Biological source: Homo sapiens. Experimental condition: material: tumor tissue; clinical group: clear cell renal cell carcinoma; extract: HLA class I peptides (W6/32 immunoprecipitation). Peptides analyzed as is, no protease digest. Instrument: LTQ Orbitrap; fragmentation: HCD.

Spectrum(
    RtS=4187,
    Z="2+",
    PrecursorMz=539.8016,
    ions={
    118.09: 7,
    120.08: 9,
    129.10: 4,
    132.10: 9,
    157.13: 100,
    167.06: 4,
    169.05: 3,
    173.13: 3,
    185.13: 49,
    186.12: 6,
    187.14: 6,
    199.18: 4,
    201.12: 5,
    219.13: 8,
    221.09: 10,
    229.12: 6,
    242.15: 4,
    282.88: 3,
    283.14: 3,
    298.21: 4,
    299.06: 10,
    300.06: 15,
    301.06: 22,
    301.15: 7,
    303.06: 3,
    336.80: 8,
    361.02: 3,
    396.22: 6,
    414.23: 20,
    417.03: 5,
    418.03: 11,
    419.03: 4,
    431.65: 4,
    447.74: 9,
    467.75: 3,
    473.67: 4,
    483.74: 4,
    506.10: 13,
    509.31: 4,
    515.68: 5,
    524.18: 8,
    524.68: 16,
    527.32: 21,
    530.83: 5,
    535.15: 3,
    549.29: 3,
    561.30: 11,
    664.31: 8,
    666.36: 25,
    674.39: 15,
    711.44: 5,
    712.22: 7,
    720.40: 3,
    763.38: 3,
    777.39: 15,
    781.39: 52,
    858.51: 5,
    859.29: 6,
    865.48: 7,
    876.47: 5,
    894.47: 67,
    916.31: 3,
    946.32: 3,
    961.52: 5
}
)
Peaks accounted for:
* 118.09 = y_1 +V
* 221.09 = y_2 +C
* 666.36 = y_6
* 781.39 = y_7 +D
* 894.47 = y_8 +I
* 447.74 = y_8++
* 185.13 = b_2 +AI
* 298.21 = b_3 +I
* 711.44 = b_7
* 858.51 = b_8 +F
* 961.52 = b_9 +C
* 763.38 = y_7-H2O
* 876.47 = y_8-H2O
* 157.13 = a_2
* 186.12 = internal GK
* 201.12 = internal ID-CO
* 229.12 = internal ID
* 301.15 = internal DGK
* 414.23 = internal IDGK
* 120.08 = F immonium
Potential peptides:
- AIIDGKIFCV: 0.99
Modified residues: none; Calculated monoisotopic mass: 1077.5893 Da; Error: -0.6 ppm; Matched intensity: 56%; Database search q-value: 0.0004; Protein match: Serine/threonine-protein phosphatase 4 catalytic subunit (PPP4C, P60510); Order not shown by the fragments: A1-I2, G5-I7